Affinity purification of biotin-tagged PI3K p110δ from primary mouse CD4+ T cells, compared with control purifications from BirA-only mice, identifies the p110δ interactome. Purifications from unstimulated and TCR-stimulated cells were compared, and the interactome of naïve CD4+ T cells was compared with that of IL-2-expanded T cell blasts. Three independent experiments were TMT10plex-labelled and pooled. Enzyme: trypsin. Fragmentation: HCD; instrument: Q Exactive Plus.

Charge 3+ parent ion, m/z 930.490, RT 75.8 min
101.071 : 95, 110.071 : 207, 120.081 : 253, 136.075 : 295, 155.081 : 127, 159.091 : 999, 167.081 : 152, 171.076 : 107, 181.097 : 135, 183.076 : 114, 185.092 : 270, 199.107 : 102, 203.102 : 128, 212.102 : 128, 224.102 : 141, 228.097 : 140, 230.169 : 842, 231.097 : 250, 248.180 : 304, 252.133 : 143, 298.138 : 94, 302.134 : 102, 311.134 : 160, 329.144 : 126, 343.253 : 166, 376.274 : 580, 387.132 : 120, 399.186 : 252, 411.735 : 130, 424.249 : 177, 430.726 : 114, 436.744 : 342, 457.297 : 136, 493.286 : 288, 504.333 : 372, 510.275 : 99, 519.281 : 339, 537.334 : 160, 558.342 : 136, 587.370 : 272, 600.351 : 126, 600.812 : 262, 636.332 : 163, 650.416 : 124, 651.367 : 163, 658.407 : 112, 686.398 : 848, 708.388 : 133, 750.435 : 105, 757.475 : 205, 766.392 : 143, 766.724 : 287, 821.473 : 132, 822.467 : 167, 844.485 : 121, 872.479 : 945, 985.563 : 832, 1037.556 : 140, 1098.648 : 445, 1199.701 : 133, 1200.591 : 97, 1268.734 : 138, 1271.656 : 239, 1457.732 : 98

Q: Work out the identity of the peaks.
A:
ion	m/z
y1 +K(tmt)	376.274
y3 +GA	504.333
y4 +M(ox)	651.367
y5 +V	750.435
y6 +A	821.473
b1 +(tmt)-H(cam)	424.249
b2 +L	537.334
b3 +L	650.416
b5 +GD	822.467
b5 2+	411.735
b7 +TN	1037.556
b7 2+	519.281
b8 2+ +Y	600.812
b9 +A	1271.656
b9 2+	636.332
b10 +W	1457.732
y4-CH4SO	587.370
y6-CH4SO	757.475
y11-CH4SO	1268.734
b7-H2O 2+	510.275
internal TAE	302.134
internal PTAE	399.186
immonium H	110.071
immonium Y	136.075
immonium W	159.091
intact tag	230.169

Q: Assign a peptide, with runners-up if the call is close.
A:
1) (tmt)-H(cam)LLGDTNYAWPTAEIAVM(ox)GAK(tmt): highly likely

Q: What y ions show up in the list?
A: y1, y3, y4, y5 and y6.

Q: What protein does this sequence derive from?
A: Propionyl-CoA carboxylase beta chain, mitochondrial (Pccb, Q99MN9), residues 448 to 468.

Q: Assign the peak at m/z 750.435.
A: The peak at m/z 750.435 is the ion y5, which here means the last 5 residues (VMGAK), charge 1+.

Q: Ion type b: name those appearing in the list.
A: b1, b2, b3, b5, b7, b8, b9 and b10.